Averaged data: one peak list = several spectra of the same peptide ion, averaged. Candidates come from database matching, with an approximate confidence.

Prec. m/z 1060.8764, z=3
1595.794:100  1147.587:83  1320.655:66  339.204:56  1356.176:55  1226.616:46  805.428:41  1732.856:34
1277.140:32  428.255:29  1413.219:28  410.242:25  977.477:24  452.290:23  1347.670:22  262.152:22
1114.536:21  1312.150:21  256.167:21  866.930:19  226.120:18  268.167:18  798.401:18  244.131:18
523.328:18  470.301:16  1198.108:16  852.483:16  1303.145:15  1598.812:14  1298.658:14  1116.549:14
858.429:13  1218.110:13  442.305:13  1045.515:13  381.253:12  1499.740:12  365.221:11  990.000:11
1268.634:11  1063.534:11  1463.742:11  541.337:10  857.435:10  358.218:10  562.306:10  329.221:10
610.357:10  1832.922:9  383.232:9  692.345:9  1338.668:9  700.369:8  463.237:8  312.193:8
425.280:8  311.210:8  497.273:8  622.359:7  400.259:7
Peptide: IAATLASTGTPAFFVHPAEALHGDLGMIESR (prob. 99%)
Elemental formula: C142H222N38O43S | Theoretical neutral mass: 3179.6074 Da | Intensity explained: 71% | Protein: Arabinose 5-phosphate isomerase GutQ (gutQ, P17115) | Location: 60-90 | Order not fixed by the main ion series: I1-A3, T4-L5, P11-A12, F14-V15, P17-E19, A20-L21, G23-D24, G26-E29, S30-R31
Fragment annotation: y2 +SR 262.152, y6 692.345, y7 +L 805.428, y9 +GD 977.477, y10 +H 1114.536, y12 +AL 1298.658, y15 +PAE 1595.794, y15²⁺ 798.401, y16 +H 1732.856, y16²⁺ 866.930, y18²⁺ +FV 990.000, y19²⁺ +F 1063.534, y21²⁺ +PA 1147.587, y22²⁺ +T 1198.108, y23²⁺ +G 1226.616, y24²⁺ +T 1277.140, y25²⁺ +S 1320.655, y26²⁺ +A 1356.176, b3 +IAA 256.167, b5 +TL 470.301, b6 +A 541.337, y4-NH3²⁺ 244.131, y23-NH3²⁺ 1218.110, y24-NH3²⁺ 1268.634, y25-NH3²⁺ 1312.150, y26-NH3²⁺ 1347.670, b4-H2O 339.204, b5-H2O 452.290, b6-H2O 523.328, b7-H2O 610.357, a5 442.305, internal-PAFF 463.237, internal-PAFFV 562.306

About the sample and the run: The sample was obtained from Escherichia coli. How were the ions fragmented? By HCD.